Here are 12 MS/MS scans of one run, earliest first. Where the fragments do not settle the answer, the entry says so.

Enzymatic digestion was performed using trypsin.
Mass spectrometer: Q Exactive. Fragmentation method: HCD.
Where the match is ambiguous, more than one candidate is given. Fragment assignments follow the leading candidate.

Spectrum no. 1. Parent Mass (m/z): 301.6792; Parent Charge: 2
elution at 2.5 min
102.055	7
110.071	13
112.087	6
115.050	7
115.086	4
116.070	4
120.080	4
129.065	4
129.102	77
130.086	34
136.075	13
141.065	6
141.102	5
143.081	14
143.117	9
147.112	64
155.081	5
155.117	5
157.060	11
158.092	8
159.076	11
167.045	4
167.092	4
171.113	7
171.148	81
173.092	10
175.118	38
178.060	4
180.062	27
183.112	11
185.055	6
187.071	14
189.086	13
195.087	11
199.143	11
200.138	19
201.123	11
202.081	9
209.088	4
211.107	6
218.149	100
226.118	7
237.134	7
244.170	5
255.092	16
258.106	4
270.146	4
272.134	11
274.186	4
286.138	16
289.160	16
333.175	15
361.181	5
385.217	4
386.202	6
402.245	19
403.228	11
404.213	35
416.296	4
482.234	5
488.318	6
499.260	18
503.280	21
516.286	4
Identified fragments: no assignments
Potential peptides: no peptide assigned
Precursor neutral mass: 601.344 Da

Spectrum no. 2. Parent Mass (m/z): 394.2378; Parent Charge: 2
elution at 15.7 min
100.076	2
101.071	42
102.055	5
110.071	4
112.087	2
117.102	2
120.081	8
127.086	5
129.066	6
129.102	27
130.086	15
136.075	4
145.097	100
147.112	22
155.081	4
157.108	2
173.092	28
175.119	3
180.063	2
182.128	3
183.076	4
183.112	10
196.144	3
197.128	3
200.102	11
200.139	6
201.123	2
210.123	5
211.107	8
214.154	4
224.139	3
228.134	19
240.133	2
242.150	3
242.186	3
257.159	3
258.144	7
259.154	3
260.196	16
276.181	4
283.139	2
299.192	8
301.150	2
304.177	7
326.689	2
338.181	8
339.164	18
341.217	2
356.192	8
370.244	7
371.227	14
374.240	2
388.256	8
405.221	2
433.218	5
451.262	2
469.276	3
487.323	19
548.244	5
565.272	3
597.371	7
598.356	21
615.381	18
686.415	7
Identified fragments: y1 = 147.112, y2 = 260.196, y3 = 388.256, y4 = 487.323, y5 = 615.381, y6 = 686.415, b2 = 173.092, b3 = 301.150, y1-H2O = 129.102, y1-NH3 = 130.086, y2-H2O = 242.186, y3-H2O = 370.244, y3-NH3 = 371.227, y5-NH3 = 598.356, b2-H2O = 155.081, b3-H2O = 283.139, a2 = 145.097, AQ internal = 200.102, QV-CO internal = 200.139, QL-CO internal = 214.154, QV internal = 228.134, QL internal = 242.150, VQL internal = 341.217, QVQ internal = 356.192, QVQL internal = 469.276, imm. Q = 101.071
Potential peptides:
- TAQVQLK - near certain, 98%
Matched intensity: 70%
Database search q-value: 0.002
Precursor neutral mass: 786.461 Da

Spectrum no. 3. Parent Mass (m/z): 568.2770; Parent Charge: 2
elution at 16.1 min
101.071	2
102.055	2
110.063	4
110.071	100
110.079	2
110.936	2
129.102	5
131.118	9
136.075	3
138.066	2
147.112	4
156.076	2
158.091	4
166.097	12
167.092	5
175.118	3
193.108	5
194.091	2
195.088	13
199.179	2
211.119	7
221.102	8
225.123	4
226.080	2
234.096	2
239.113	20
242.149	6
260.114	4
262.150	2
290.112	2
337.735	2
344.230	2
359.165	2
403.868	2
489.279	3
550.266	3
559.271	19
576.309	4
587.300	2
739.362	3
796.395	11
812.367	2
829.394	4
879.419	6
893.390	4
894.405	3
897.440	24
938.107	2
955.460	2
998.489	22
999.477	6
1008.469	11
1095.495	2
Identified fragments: no assignments
Potential peptides: none found
Precursor neutral mass: 1134.539 Da

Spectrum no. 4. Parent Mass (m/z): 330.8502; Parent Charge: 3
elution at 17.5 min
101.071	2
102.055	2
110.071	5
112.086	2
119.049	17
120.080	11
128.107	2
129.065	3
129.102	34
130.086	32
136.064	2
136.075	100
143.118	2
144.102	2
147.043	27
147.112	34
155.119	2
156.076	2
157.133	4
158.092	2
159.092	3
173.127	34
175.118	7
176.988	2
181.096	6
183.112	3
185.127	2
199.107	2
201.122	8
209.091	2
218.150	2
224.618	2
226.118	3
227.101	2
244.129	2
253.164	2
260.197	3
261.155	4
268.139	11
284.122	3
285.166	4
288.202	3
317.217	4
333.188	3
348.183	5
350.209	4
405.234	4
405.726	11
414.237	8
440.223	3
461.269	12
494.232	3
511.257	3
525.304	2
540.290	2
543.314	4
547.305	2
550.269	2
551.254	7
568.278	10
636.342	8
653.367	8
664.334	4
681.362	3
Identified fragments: y1 = 147.112, y2 = 260.197, y3 = 317.217, y5 = 543.314, y6++ = 350.209, y7++ = 414.237, b3++ = 224.618, y1-H2O = 129.102, y1-NH3 = 130.086, y5-H2O = 525.304, y7-H2O++ = 405.234, y7-NH3++ = 405.726, PE-CO internal = 199.107, PE-H2O internal = 209.091, PE internal = 227.101, PEG internal = 284.122, QR internal = 285.166, RPEG internal = 440.223, QRPE internal = 511.257, imm. Q = 101.071, imm. E = 102.055, imm. R-NH3 = 112.086, imm. Y = 136.075
Potential peptides:
- YQRPEGIK - very likely, 90%
Matched intensity: 52%
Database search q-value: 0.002
Precursor neutral mass: 989.529 Da

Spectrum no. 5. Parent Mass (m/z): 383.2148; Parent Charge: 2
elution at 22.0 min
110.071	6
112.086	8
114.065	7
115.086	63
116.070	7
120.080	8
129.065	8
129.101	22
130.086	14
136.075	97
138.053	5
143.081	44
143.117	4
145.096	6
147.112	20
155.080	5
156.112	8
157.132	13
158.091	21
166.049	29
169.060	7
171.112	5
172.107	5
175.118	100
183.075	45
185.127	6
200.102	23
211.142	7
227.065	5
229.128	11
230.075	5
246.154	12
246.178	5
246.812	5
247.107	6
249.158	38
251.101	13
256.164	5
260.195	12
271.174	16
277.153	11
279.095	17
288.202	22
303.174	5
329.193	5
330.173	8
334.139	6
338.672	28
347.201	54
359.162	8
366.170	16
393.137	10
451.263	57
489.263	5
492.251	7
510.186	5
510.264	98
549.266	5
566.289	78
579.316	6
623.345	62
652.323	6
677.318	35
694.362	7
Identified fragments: y1 = 175.118, y2 = 246.154, y3 = 347.201, y4 = 510.264, y5 = 623.345, b2 = 143.081, b3 = 256.164, y1-NH3 = 158.091, y2-NH3 = 229.128, y3-H2O = 329.193, y3-NH3 = 330.173, y4-H2O = 492.251, y5-H2O++ = 303.174, a2 = 115.086, AL-CO internal = 157.132, AL internal = 185.127, LY-CO internal = 249.158, LY internal = 277.153, imm. R-NH3 = 112.086, imm. Y = 136.075
Potential peptides:
- AALYTAR - very likely, 85%
Matched intensity: 52%
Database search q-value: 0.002
Precursor neutral mass: 764.415 Da

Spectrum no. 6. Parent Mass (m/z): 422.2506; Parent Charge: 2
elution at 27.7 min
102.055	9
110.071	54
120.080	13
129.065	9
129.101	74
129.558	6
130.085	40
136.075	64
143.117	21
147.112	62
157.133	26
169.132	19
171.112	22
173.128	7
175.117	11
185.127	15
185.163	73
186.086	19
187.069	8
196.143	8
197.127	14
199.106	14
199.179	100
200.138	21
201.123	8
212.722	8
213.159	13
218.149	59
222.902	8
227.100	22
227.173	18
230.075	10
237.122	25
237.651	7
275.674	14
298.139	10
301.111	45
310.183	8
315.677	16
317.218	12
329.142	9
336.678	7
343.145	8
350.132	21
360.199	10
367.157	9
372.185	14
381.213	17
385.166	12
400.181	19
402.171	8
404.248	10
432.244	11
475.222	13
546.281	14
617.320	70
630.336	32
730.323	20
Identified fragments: y1 = 147.112, y2 = 218.149, y3 = 317.218, y4 = 432.244, y5 = 546.281, y6 = 617.320, b2 = 227.173, y1-H2O = 129.101, y1-NH3 = 130.085, y2-H2O = 200.138, y2-NH3 = 201.123, a2 = 199.179, AND internal = 301.111, NDV internal = 329.142, ANDV internal = 400.181
Potential peptides:
- LLANDVAK - very likely, 95%
Matched intensity: 43%
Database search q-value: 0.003
Precursor neutral mass: 842.487 Da

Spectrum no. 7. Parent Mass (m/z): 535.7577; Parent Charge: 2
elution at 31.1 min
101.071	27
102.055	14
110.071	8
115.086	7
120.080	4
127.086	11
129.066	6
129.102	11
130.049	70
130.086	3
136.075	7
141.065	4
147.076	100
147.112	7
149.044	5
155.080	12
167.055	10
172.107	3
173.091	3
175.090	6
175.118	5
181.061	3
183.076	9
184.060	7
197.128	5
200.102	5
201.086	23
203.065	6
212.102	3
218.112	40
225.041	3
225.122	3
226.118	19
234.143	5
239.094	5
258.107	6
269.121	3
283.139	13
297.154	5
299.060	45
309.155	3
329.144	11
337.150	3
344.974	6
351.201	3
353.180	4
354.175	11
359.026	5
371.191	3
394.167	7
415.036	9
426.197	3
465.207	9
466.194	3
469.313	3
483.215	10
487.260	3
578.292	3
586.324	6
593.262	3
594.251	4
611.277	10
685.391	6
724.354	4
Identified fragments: y1 = 147.076, y2 = 218.112, b2 = 155.080, b3 = 283.139, b4 = 354.175, b5 = 483.215, b6 = 611.277, b7 = 724.354, y1-H2O = 129.066, y1-NH3 = 130.049, y2-H2O = 200.102, y2-NH3 = 201.086, y3-H2O = 329.144, b4-NH3 = 337.150, b5-H2O = 465.207, b5-NH3 = 466.194, b6-H2O = 593.262, b6-NH3 = 594.251, a2 = 127.086, PQ internal = 226.118, EQ internal = 258.107, PQA internal = 297.154, EQI-H2O internal = 353.180, EQI internal = 371.191, PQAE internal = 426.197, imm. Q = 101.071, imm. E = 102.055
Potential peptides:
- GPQAEQIEAQ - near certain, 98%
Matched intensity: 65%
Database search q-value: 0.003
Precursor neutral mass: 1069.501 Da

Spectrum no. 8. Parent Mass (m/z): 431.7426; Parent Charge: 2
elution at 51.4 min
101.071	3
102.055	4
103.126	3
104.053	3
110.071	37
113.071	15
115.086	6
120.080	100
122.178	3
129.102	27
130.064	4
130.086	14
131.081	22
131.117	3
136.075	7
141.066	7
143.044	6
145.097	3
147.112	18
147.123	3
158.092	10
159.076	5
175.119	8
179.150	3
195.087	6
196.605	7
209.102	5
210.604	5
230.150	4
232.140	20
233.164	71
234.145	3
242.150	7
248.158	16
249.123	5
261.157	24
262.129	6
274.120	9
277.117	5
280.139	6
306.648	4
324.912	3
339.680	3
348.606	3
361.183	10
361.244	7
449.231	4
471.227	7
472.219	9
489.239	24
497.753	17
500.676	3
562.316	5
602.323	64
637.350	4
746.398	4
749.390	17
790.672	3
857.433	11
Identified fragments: y1 = 175.119, y2 = 232.140, y3 = 361.183, y4 = 489.239, y5 = 602.323, y6 = 749.390, b2 = 261.157, y1-NH3 = 158.092, y4-H2O = 471.227, y4-NH3 = 472.219, a2 = 233.164, LQ internal = 242.150, imm. Q = 101.071, imm. E = 102.055, imm. F = 120.080
Potential peptides:
- LFLQEGR - very likely, 95%
Matched intensity: 53%
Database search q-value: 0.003
Precursor neutral mass: 861.471 Da

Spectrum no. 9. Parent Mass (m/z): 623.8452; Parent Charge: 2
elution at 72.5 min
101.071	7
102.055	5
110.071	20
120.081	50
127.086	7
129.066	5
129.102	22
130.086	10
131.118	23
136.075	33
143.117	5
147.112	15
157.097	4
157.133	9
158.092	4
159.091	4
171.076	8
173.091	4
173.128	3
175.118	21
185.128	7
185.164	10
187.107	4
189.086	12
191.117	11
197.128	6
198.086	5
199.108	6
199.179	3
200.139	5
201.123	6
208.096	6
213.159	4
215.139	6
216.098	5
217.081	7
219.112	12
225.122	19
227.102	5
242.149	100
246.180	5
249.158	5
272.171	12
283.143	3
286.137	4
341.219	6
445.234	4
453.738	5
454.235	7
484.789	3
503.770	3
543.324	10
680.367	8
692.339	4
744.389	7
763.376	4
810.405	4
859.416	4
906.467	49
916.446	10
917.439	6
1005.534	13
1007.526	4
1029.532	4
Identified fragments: y1 = 175.118, y5 = 680.367, y7 = 906.467, y7++ = 453.738, y8 = 1005.534, b2 = 242.149, b3 = 341.219, y1-NH3 = 158.092, b2-NH3 = 225.122, imm. Q = 101.071, imm. E = 102.055, imm. Y = 136.075
Potential peptides:
- IQVPETQLYR - toss-up, 50%
Precursor neutral mass: 1245.676 Da

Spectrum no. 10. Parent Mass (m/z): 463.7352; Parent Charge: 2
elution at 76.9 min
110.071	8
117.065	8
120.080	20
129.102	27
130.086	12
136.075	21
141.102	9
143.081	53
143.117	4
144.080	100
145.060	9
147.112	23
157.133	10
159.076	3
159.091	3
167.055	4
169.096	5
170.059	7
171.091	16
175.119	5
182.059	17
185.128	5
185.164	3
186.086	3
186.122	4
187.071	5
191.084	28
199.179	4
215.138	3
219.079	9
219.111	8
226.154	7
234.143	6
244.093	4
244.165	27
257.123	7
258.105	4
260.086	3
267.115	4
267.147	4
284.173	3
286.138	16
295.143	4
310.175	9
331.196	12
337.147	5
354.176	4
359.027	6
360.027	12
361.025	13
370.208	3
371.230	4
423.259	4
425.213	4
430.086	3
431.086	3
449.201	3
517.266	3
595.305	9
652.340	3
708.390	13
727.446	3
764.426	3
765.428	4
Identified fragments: y1 = 147.112, y2 = 310.175, y3 = 423.259, y5 = 595.305, y6 = 708.390, b2 = 219.079, y1-H2O = 129.102, y1-NH3 = 130.086, a2 = 191.084, imm. Y = 136.075
Potential peptides:
- SMLGDLYK - likely, 80%
Precursor neutral mass: 925.456 Da

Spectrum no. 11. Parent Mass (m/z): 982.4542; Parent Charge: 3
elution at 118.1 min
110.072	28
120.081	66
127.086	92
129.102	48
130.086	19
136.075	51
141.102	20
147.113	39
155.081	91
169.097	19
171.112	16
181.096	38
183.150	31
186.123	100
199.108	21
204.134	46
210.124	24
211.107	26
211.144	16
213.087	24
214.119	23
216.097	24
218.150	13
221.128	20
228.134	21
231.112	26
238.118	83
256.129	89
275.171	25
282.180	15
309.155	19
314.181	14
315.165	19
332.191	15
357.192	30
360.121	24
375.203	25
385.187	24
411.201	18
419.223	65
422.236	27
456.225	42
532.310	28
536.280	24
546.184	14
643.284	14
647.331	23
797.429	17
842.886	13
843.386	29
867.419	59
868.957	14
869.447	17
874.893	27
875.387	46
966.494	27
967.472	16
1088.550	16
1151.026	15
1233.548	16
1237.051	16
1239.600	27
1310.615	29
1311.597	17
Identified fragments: no assignments
Potential peptides: not identified
Precursor neutral mass: 2944.341 Da

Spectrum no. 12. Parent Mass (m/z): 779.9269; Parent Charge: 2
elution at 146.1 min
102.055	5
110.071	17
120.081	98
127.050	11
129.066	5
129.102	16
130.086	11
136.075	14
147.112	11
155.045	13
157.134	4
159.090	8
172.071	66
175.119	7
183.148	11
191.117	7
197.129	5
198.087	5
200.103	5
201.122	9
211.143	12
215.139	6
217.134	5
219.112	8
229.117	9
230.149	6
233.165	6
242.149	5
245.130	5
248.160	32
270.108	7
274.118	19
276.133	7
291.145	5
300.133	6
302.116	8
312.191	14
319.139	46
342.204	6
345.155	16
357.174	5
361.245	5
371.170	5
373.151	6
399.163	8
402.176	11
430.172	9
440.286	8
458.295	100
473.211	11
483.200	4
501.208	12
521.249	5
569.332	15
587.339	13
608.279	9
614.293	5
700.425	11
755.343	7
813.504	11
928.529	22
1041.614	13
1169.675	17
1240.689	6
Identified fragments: no assignments
Potential peptides: no peptide assigned
Precursor neutral mass: 1557.839 Da